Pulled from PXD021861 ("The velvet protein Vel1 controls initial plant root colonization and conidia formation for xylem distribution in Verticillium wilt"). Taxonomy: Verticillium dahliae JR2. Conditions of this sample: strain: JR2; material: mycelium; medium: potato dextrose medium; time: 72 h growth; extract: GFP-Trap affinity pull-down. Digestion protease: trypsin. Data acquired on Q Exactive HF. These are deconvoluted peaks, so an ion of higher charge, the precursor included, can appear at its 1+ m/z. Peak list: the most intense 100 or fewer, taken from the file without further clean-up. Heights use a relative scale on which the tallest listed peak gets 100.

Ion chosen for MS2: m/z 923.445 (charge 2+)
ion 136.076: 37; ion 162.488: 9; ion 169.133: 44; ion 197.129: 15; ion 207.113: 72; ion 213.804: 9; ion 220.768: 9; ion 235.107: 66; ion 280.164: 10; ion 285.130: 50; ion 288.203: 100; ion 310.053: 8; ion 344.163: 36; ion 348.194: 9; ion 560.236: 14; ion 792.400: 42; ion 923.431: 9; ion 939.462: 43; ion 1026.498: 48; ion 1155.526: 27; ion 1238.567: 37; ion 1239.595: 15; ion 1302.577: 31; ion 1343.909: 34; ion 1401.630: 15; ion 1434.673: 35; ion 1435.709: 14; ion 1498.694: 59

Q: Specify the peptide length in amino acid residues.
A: Residues: 16.

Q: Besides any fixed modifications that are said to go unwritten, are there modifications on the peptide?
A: Yes (oxidation on M6).

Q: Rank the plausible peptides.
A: AYLPVM(ox)ESFGFNADLR, probability 99%

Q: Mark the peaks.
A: 136.076 imm(Y) | 169.133 internal PV-CO | 197.129 internal PV | 207.113 a(2)+ | 235.107 b(2)+ | 288.203 y(2)+ | 344.163 internal PVM(ox) | 348.194 b(3)+ | 560.236 internal PVM(ox)ES | 792.400 y(7)+ | 939.462 y(8)+ | 1026.498 y(9)+ | 1302.577 y(11)+ | 1401.630 y(12)+ | 1498.694 y(13)+